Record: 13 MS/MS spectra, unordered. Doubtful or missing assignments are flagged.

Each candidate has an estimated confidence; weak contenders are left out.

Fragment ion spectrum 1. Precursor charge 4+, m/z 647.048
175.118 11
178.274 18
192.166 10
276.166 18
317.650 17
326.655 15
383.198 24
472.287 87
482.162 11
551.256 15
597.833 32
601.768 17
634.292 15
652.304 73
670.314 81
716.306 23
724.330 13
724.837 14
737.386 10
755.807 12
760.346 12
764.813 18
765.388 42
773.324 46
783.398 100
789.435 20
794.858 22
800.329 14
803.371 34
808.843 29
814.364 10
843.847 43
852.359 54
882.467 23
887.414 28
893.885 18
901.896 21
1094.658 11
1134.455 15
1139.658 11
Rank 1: unknown
Observed mass: 2584.163 Da

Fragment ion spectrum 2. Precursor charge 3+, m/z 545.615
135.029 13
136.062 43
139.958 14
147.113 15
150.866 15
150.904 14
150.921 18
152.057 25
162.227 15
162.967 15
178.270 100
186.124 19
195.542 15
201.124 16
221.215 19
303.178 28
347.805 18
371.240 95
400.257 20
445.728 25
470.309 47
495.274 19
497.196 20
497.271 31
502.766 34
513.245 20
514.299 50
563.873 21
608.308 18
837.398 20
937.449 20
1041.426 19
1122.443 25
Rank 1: no confident match
Observed mass: 1633.823 Da

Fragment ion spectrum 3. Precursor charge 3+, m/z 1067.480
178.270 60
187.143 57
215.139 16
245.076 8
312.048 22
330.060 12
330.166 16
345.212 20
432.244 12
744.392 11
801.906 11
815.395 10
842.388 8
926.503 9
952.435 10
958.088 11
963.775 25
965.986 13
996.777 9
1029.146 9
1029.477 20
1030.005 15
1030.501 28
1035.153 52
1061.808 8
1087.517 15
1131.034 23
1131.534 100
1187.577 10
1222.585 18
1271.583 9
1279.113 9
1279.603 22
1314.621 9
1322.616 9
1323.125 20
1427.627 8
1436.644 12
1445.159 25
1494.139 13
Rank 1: no peptide assigned
Observed mass: 3199.418 Da

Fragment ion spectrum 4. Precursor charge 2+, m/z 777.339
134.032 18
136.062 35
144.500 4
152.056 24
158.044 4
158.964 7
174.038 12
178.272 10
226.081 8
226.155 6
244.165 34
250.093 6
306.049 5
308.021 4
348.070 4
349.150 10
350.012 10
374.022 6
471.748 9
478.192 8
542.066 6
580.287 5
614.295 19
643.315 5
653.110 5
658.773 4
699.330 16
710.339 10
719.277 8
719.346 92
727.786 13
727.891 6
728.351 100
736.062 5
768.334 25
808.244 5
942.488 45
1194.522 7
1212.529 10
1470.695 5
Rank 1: unknown
Observed mass: 1552.663 Da

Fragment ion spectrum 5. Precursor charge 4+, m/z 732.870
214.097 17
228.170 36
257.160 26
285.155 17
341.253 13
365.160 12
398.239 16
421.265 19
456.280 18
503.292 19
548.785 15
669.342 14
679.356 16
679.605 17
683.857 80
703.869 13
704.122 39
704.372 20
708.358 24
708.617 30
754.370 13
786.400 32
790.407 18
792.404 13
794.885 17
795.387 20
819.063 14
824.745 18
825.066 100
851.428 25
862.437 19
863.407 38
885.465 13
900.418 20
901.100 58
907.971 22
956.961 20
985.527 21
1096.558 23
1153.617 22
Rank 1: no reliable match
Observed mass: 2927.451 Da

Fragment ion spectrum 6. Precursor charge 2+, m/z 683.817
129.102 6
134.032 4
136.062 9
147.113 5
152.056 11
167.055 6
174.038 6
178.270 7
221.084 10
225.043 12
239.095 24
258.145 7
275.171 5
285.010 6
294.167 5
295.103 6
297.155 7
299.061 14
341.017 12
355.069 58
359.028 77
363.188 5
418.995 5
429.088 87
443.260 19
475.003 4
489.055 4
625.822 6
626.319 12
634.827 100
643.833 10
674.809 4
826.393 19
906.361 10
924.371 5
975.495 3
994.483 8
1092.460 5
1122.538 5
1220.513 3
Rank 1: RHS[Phospho]QTSFPAQK
Confidence: 75%
Not ruled out: RHSQT[Phospho]SFPAQK [15%]; RHSQTS[Phospho]FPAQK [5%]
Observed mass: 1365.619 Da
Assignments, taking the likeliest candidate: {"147.113": "y1", "275.171": "y2", "443.260": "y4", "294.167": "b2", "924.371": "b7", "1092.460": "b9", "1220.513": "b10", "129.102": "y1-18", "258.145": "y2-17", "975.495": "y9-98", "363.188": "b3-98", "826.393": "b7-98", "906.361": "b7-18", "994.483": "b9-98", "1122.538": "b10-98", "634.827": "precursor-98^2", "674.809": "precursor-18^2", "297.155": "internal PAQ"}

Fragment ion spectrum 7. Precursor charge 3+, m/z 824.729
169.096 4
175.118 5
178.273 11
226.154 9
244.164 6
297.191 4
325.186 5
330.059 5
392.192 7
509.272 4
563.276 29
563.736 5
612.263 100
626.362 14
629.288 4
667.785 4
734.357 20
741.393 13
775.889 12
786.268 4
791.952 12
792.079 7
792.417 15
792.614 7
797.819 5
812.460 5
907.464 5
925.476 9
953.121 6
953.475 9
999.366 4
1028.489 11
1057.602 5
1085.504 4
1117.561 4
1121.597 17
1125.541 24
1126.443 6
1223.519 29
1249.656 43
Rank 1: no peptide assigned
Observed mass: 2471.165 Da

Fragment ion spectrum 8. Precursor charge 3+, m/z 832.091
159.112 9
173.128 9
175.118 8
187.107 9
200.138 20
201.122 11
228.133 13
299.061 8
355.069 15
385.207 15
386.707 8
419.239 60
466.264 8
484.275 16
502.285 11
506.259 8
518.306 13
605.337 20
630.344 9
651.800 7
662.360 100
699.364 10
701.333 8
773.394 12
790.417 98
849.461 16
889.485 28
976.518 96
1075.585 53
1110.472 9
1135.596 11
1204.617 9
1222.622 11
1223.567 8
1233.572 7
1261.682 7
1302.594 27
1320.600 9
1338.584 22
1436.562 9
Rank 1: SLTTVQS[Phospho]PPLESVVSVQGSVPFR
Confidence: 98%
PTMs: phosphorylation on S7
Observed mass: 2493.251 Da
Assignments: {"175.118": "y1", "419.239": "y3", "518.306": "y4", "605.337": "y5", "662.360": "y6", "790.417": "y7", "889.485": "y8", "976.518": "y9", "1075.585": "y10", "1261.682": "y12", "849.461": "y16^2", "201.122": "b2", "502.285": "b5", "630.344": "b6", "1233.572": "b11", "1320.600": "b12", "773.394": "y7-17", "386.707": "y7-18^2", "385.207": "b4-18", "484.275": "b5-18", "699.364": "b7-98", "1135.596": "b11-98", "1222.622": "b12-98", "1302.594": "b12-18", "173.128": "a2", "159.112": "internal SV-28", "187.107": "internal SV", "200.138": "internal VQ-28", "228.133": "internal VQ"}

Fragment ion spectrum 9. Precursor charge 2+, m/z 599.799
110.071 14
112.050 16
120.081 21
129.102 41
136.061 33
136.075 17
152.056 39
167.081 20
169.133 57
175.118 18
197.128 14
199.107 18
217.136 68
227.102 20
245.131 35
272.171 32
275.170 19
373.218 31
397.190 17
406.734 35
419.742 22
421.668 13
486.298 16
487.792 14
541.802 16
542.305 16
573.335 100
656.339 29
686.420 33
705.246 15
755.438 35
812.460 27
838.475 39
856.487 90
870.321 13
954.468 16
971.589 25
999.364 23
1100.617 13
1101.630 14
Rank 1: LMTS[Phospho]ISLTPR
Confidence: 95%
PTMs: phosphorylation on S4
Observed mass: 1197.583 Da
Assignments: {"175.118": "y1", "272.171": "y2", "373.218": "y3", "486.298": "y4", "573.335": "y5", "686.420": "y6", "954.468": "y8", "245.131": "b2", "755.438": "y7-98", "856.487": "y8-98", "217.136": "a2", "199.107": "internal TP"}

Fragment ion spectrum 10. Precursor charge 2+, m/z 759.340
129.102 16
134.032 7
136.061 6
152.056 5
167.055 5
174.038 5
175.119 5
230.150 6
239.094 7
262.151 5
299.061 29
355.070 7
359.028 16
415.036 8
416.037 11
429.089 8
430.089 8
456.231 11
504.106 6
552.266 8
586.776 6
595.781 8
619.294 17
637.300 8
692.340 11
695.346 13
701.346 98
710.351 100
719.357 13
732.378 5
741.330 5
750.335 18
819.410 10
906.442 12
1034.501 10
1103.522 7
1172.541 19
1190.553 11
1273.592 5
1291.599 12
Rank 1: KTSS[Phospho]QSSIYGHSR
Confidence: 95%
PTMs: phosphorylation on S4
Observed mass: 1516.665 Da
Assignments: {"175.119": "y1", "262.151": "y2", "456.231": "y4", "619.294": "y5", "732.378": "y6", "819.410": "y7", "906.442": "y8", "1034.501": "y9", "230.150": "b2", "1103.522": "y10-98", "552.266": "y10-98^2", "1190.553": "y11-98", "595.781": "y11-98^2", "1291.599": "y12-98", "710.351": "precursor-98^2", "750.335": "precursor-18^2"}

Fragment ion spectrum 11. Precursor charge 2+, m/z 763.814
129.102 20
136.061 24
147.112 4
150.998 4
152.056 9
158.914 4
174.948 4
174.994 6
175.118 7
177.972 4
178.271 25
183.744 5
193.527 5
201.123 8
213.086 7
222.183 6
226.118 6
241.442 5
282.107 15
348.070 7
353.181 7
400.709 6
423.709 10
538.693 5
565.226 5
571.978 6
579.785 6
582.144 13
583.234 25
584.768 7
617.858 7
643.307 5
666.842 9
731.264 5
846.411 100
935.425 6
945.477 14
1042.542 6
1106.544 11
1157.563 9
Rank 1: no confident match
Observed mass: 1525.613 Da

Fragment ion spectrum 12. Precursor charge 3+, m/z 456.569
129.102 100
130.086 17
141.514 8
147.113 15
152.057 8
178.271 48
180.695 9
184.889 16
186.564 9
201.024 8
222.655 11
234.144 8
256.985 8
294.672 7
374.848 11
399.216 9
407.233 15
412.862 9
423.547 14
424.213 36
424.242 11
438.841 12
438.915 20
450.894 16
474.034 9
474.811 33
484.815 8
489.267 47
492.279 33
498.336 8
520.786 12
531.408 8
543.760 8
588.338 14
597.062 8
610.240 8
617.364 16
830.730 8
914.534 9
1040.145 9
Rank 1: KASS[Phospho]PTVKPASSK
Confidence: 90%
Not ruled out: KASSPT[Phospho]VKPASSK [5%]
PTMs: phosphorylation on S4
Observed mass: 1366.685 Da
Assignments, taking the likeliest candidate: {"147.113": "y1", "234.144": "y2", "489.267": "y5", "617.364": "y6", "914.534": "y9", "129.102": "y1-18", "130.086": "y1-17", "492.279": "y10-98^2", "450.894": "precursor-17^3"}

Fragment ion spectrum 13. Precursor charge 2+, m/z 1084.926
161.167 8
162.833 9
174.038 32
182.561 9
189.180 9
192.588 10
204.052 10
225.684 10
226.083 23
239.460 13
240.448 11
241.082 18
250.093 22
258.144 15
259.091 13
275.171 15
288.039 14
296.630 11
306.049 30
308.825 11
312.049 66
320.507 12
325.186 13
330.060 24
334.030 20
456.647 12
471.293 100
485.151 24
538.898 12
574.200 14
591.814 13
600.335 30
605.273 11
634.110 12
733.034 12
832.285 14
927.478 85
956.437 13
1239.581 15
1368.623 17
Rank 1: unknown
Observed mass: 2167.837 Da

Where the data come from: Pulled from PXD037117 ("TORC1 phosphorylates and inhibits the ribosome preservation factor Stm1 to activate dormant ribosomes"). Organisms in this study: Saccharomyces cerevisiae and Homo sapiens. For these measurements the instrument was Orbitrap Fusion Lumos.